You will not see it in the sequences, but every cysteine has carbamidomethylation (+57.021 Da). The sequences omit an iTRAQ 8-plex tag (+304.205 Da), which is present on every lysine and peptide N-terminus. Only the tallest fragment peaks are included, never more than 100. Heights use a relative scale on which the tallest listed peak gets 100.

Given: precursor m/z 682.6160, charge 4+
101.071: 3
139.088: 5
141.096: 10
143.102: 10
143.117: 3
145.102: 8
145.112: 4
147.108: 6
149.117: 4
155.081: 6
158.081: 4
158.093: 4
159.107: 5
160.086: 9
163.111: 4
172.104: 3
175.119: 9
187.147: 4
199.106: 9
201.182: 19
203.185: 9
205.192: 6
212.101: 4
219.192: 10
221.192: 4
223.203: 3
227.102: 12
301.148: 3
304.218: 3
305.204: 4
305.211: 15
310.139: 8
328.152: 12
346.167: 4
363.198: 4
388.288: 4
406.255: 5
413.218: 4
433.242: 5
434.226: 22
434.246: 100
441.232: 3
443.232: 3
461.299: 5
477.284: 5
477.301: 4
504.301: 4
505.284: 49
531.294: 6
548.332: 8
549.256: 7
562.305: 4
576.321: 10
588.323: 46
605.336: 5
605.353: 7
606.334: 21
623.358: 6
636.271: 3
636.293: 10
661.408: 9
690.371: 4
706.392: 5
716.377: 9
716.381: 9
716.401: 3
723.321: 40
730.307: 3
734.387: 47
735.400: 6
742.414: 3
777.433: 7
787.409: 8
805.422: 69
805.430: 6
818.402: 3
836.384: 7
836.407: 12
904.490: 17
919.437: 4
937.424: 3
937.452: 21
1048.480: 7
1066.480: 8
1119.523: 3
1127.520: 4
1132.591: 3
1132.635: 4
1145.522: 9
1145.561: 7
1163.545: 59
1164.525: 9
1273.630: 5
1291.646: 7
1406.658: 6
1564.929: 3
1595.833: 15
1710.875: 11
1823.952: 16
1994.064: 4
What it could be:
1. EATQAVLDKPETLSSDASTR: secure, 99%
Molecular formula: C101[13C]14H195N31[15N]2O42
Explained intensity: 62%
Cleavages seen: 18 of 19
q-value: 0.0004
Source protein: Very long-chain specific acyl-CoA dehydrogenase, mitochondrial (Acadvl, P50544)
Position in protein: 44-63
Organism: Mus musculus
Observed mass: 2726.435 Da
Interpreted peaks:
y1: 175.119
y3: 363.198
y4: 434.226
y5: 549.256
y6: 636.293
y7: 723.321
y8: 836.407
y9: 937.452
y10: 1066.480
y11: 1163.545
y12: 1595.833
y13: 1710.875
y14: 1823.952
y16: 1994.064
b1: 434.246
b2: 505.284
b3: 606.334
b4: 734.387
b5: 805.430
b6: 904.490
b8: 1132.635
b9: 1564.929
y1-NH3: 158.093
y3-NH3: 346.167
y6-NH3²⁺: 310.139
y8-H2O: 818.402
y9-H2O: 919.437
y10-H2O: 1048.480
y11-H2O: 1145.561
b3-H2O: 588.323
b4-H2O: 716.381
b5-H2O: 787.409
a1: 406.255
a2: 477.301
a5: 777.433
int PE-CO: 199.106
int PE: 227.102
int ATQ: 301.148
int PETL: 441.232
int DK: 548.332
immonium Q: 101.071
cleaved tag: 305.211

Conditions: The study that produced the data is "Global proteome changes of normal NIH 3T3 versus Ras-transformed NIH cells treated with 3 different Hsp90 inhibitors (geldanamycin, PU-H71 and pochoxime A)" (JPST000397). In terms of species, the sample is from Mus musculus. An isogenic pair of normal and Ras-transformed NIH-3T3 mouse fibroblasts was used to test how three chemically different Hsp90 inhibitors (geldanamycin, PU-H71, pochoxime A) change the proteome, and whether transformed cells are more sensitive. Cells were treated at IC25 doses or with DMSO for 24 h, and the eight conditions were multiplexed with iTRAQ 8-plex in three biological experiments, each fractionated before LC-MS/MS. The sample: material: cultured fibroblast cells; time: 24 h treatment; medium: DMEM with 10% fetal bovine serum; mixed in run: normal NIH-3T3 and Ras-transformed NIH-3T3 cells treated with vehicle (DMSO), geldanamycin, PU-H71 or pochoxime A. The peptides result from digestion with trypsin. The measurements were made on TripleTOF 5600.